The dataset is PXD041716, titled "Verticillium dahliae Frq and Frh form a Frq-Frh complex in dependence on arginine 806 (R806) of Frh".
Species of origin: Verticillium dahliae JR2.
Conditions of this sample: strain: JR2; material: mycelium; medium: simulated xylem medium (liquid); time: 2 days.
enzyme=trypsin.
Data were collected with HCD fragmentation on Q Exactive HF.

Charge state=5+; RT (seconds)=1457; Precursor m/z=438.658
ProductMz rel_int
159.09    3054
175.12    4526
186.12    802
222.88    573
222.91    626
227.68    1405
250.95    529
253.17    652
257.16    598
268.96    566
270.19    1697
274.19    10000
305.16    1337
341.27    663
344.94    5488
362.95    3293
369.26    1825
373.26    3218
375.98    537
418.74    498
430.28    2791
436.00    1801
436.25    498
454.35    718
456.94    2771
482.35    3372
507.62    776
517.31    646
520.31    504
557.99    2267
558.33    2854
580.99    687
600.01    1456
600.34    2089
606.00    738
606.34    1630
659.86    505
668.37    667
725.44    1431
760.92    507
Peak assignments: 159.09 = imm W, 175.12 = y1, 253.17 = b2-NH3, 257.16 = y2-NH3, 270.19 = b2, 274.19 = y2, 341.27 = a3, 369.26 = b3, 373.26 = y3, 430.28 = y4, 454.35 = a4, 482.35 = b4, 517.31 = y5, 520.31 = b13 3+, 558.33 = b14 3+, 606.34 = b16 3+, 725.44 = b6
Candidate peptides:
1. IRVIWGK(+58.01)VTRPHGNSGVVR (65%)
Observed mass: 2188.254 Da